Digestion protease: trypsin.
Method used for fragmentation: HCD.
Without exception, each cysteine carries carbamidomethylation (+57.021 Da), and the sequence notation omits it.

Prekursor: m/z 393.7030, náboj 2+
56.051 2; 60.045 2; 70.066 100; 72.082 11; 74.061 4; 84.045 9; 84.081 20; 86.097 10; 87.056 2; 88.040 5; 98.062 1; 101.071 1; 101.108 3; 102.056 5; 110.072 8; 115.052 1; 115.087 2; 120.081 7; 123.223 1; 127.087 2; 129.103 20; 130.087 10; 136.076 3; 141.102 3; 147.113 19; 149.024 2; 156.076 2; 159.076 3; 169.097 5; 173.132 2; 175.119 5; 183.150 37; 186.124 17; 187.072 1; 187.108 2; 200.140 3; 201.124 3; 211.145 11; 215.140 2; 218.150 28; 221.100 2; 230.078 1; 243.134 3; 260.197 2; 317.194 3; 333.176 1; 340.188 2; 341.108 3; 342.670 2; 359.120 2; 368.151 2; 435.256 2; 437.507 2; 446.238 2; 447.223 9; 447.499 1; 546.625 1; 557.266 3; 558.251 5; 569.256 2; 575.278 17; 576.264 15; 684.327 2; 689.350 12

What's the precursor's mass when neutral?
785.391 Da, which is the difference m/z − 1.00728 multiplied by 2.

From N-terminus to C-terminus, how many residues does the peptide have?
It has 8 residues.

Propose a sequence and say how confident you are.
PLEGGDAK, confident

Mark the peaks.
* 70.066 = imm(P)
* 183.150 = a_2
* 218.150 = y_2
* 84.081 = imm(K-NH3)
* 129.103 = y_1-H2O
* 147.113 = y_1
* 576.264 = y_6
* 689.350 = y_7
* 211.145 = b_2
* 86.097 = imm(L/I)
* 130.087 = y_1-NH3
* 447.223 = y_5
* 84.045 = imm(E-H2O)
* 558.251 = y_6-H2O
* 88.040 = imm(D)
* 102.056 = imm(E)
* 243.134 = internal LE
* 200.140 = y_2-H2O
* 101.108 = imm(K)
* 159.076 = internal EG-CO
* 201.124 = y_2-NH3
* 359.120 = internal EGGD
* 569.256 = b_6
* 87.056 = internal GG-CO
* 215.140 = internal LE-CO
* 340.188 = b_3
* 187.072 = internal EG
* 230.078 = internal GGD
* 333.176 = y_3
* 115.052 = internal GG